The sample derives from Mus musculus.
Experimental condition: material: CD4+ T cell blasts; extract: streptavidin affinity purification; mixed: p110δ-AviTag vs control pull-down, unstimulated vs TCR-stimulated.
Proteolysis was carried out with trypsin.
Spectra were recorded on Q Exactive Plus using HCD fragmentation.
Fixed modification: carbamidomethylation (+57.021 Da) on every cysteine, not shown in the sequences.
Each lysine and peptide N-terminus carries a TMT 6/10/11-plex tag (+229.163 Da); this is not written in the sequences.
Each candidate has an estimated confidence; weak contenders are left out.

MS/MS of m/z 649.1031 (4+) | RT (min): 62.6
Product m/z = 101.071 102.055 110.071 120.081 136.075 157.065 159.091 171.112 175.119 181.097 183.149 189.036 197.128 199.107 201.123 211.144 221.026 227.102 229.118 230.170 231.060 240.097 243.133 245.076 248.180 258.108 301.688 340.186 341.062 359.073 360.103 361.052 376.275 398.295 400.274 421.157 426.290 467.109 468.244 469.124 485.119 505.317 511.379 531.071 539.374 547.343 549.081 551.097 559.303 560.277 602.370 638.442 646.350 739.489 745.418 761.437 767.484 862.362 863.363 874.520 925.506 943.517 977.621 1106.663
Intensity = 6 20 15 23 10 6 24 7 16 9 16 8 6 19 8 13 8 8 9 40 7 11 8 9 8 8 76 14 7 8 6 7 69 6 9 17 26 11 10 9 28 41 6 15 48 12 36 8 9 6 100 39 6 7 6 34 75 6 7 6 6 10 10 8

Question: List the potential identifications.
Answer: PVIVEPLEQLDDEDGLPEK
P(correct): 99%
Alternatives: none close

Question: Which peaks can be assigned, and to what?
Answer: 101.071 = imm(Q) | 102.055 = imm(E) | 171.112 = GL internal | 183.149 = PL-CO internal | 199.107 = EP-CO internal | 201.123 = VE-CO internal | 211.144 = PL internal | 227.102 = EP internal | 229.118 = VE internal | 230.170 = tag ion | 231.060 = DD internal | 240.097 = EQ-H2O internal | 243.133 = LE internal | 245.076 = DE internal | 258.108 = EQ internal | 301.688 = y3²⁺ | 340.186 = EPL internal | 360.103 = DDE internal | 376.275 = y1 | 398.295 = a2 | 426.290 = b2 | 468.244 = PLEQ internal | 505.317 = y2 | 511.379 = a3 | 539.374 = b3 | 602.370 = y3 | 638.442 = b4 | 739.489 = a5 | 767.484 = b5 | 977.621 = b7 | 1106.663 = b8

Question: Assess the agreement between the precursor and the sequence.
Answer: Against the calculated m/z of 649.1058, the error is -4.1 ppm.

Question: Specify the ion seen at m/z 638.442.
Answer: What appears at m/z 638.442 is b4, namely the first 4 residues (PVIV), charge 1+.